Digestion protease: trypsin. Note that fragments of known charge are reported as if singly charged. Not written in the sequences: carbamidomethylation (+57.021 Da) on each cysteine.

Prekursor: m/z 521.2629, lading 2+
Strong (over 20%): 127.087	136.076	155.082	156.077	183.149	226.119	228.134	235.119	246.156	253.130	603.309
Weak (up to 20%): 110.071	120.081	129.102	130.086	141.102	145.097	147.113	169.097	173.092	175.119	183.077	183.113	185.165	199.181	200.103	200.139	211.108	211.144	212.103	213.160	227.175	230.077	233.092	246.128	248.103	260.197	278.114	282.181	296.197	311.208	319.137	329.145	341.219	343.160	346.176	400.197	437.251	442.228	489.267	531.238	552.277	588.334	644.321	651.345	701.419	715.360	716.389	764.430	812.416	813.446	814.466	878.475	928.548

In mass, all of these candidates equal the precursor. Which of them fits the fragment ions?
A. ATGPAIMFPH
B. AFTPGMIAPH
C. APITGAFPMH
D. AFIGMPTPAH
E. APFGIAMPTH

A

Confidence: high, 99%
Matched peaks: 110.071 is imm(H) | 120.081 is imm(F) | 145.097 is a_2+ | 155.082 is b_2-H2O+ | 156.077 is y_1+ | 173.092 is b_2+ | 212.103 is b_3-H2O+ | 226.119 is int(GPA) | 235.119 is y_2-H2O+ | 253.130 is y_2+ | 282.181 is int(PAI) | 400.197 is y_3+ | 531.238 is y_4+ | 644.321 is y_5+ | 715.360 is y_6+ | 812.416 is y_7+